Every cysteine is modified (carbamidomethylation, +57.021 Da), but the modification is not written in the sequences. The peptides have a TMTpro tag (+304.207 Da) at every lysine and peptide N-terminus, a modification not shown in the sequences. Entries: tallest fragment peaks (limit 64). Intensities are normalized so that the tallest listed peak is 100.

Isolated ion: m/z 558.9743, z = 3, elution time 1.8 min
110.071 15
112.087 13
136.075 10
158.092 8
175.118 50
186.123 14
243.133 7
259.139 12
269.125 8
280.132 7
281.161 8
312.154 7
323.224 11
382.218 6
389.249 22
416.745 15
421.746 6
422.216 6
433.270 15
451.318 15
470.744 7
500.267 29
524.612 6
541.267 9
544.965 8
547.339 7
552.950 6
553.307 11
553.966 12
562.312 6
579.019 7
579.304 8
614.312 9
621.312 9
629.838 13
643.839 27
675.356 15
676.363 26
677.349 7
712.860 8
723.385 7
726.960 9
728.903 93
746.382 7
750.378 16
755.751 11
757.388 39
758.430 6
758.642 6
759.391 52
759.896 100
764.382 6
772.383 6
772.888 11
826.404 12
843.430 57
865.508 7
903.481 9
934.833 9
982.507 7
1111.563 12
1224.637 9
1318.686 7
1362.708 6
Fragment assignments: 175.12 [y1 +R], 389.25 [y3 +IT], 746.38 [y7], 843.43 [y8 +P], 422.22 [y8^2], 500.27 [y9^2 +R], 547.34 [b2 +EL], 416.75 [b4^2 +ER], 643.84 [b9^2], 158.09 [y1-NH3], 259.14 [y2-NH3], 186.12 [y3-H2O^2], 826.40 [y8-NH3], 982.51 [y9-NH3], 1224.64 [y11-NH3], 112.09 [immonium R-NH3]
Sequence: ELERPGGNEITR - near certain
Calculated mass: 1673.9021 Da
Bond coverage: 6 of 11
Organism: Homo sapiens
Peptide ends: one end was not made by the enzyme
Residues whose order the peaks leave open: E1-L2, G6-E9, I10-T11

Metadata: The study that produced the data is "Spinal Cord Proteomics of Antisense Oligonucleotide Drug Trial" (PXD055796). The sample is from Homo sapiens. The sample: run type: fraction series; material: spinal cord tissue; extract: high-pH reversed-phase peptide fraction; fraction: 43. The protease used was trypsin. Instrument and fragmentation method: Orbitrap Astral, HCD.